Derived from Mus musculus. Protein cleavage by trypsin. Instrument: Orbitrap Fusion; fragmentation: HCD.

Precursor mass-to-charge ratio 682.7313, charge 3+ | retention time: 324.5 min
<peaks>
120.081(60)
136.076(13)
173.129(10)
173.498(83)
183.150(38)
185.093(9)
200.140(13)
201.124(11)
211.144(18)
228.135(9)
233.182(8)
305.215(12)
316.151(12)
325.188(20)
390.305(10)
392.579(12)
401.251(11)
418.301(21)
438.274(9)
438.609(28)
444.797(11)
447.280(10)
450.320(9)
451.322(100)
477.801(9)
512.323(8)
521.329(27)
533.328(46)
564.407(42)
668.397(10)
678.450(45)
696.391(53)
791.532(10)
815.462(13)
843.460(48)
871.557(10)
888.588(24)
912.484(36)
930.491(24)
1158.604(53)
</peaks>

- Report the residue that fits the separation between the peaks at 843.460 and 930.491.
  Peak-to-peak difference 87.031; matches serine (S), residue mass 87.032.

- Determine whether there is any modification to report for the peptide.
  The answer is yes: a TMTpro tag on the N-terminus and a TMTpro tag on K12.

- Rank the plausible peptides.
  1. [TMTpro]-IDYFSLDPLNIK[TMTpro]	99%

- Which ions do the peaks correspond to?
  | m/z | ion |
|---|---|
| 120.081 | immonium F |
| 136.076 | immonium Y |
| 173.129 | SL-CO internal |
| 183.150 | PL-CO internal |
| 200.140 | LN-CO internal |
| 201.124 | SL internal |
| 211.144 | PL internal |
| 228.135 | LN internal |
| 305.215 | intact tag |
| 316.151 | SLD internal |
| 325.188 | PLN internal |
| 390.305 | a1 |
| 418.301 | b1 |
| 438.274 | PLNI internal |
| 444.797 | y5(2+) |
| 451.322 | y1 |
| 533.328 | b2 |
| 564.407 | y2 |
| 668.397 | a3 |
| 678.450 | y3 |
| 696.391 | b3 |
| 791.532 | y4 |
| 815.462 | a4 |
| 843.460 | b4 |
| 871.557 | y5-NH3 |
| 888.588 | y5 |
| 912.484 | b5-H2O |
| 930.491 | b5 |
| 1158.604 | b7 |

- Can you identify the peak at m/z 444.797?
  You are looking at y5(2+) at m/z 444.797, which corresponds to the last 5 residues (PLNIK), charge 2+.